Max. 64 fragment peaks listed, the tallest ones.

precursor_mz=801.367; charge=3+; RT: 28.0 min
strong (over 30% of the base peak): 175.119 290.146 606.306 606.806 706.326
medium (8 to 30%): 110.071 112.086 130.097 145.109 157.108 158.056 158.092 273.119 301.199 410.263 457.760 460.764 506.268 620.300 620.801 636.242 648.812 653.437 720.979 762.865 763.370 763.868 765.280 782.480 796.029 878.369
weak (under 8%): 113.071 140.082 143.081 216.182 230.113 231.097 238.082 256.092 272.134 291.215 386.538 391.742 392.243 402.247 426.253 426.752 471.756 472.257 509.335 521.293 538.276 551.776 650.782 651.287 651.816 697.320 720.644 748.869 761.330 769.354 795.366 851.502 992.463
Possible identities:
1. (+144.10)-VHK(+144.10)EC(+57.02)C(+57.02)HGDLLEC(+57.02)ADDR | 99%
Mods: an iTRAQ 4-plex tag on the N-terminus, an iTRAQ 4-plex tag on K3, carbamidomethylation on C5, carbamidomethylation on C6 and carbamidomethylation on C13; Formula: C91[13C]6H156N30[15N]2O33S3; Calculated monoisotopic mass: 2401.0817 Da; Bond coverage: 12 of 16; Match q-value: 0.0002
What each peak is: 175.119 [y1 +R], 290.146 [y2 +D], 636.242 [y5 +C(+57.02)AD], 765.280 [y6 +E], 878.369 [y7 +L], 650.782 [y11++], 653.437 [b3 +(+144.10)-VHK(+144.10)], 782.480 [b4 +E], 391.742 [b4++], 471.756 [b5++ +C(+57.02)], 551.776 [b6++ +C(+57.02)], 620.300 [b7++ +H], 648.812 [b8++ +G], 706.326 [b9++ +D], 762.865 [b10++ +L], 157.108 [y1-H2O], 158.092 [y1-NH3], 272.134 [y2-H2O], 273.119 [y2-NH3], 697.320 [b9-H2O++], 216.182 [a1], 795.366 [prec-H2O+++], 402.247 [int. K(+144.10)E], 410.263 [int. HK(+144.10)], 110.071 [imm. H], 112.086 [imm. R-NH3], 145.109 [whole tag], 472.257 [b5++ isotope], 620.801 [b7++ isotope], 651.287 [y11++ isotope], 763.370 [b10++ isotope], 763.868 [b10++ 2nd isotope]

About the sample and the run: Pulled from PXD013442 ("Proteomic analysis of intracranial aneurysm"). Species: Homo sapiens. Conditions of this sample: material: brain vessel tissue; groups in itraq mix: control and three intracranial aneurysm subgroups (pooled). The protease here was trypsin. MS2 spectra: HCD, acquired on LTQ Orbitrap.